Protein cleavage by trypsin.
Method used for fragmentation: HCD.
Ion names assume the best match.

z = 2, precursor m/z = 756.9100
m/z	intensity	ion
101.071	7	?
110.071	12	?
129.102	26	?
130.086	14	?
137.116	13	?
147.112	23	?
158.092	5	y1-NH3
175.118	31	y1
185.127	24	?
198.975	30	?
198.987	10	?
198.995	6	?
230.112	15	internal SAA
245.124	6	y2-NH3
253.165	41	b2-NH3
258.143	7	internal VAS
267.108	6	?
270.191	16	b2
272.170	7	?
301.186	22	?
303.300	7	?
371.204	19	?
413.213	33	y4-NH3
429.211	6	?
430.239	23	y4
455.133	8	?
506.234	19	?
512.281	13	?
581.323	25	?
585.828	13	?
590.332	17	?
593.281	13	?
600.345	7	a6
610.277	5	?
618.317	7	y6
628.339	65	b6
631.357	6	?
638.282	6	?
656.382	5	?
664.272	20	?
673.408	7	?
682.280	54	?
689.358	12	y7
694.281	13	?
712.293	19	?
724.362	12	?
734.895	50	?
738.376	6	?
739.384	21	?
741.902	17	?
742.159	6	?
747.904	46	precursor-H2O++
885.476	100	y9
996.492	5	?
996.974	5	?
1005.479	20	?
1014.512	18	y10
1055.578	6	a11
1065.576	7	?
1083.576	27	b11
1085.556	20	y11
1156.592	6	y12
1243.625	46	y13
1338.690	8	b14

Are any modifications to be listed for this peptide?
None to report.

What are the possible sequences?
1. LRSAAEPVASTPASR: 99%

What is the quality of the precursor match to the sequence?
Calculation gives m/z 756.9101, hence an error of -0.1 ppm.

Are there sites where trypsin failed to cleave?
Missed cleavages: 1; C-terminal to R2.

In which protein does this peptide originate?
Casein kinase I isoform epsilon (CSNK1E, P49674), residues 341 to 355.

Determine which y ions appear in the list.
y1, y4, y6, y7, y9, y10, y11, y12 and y13.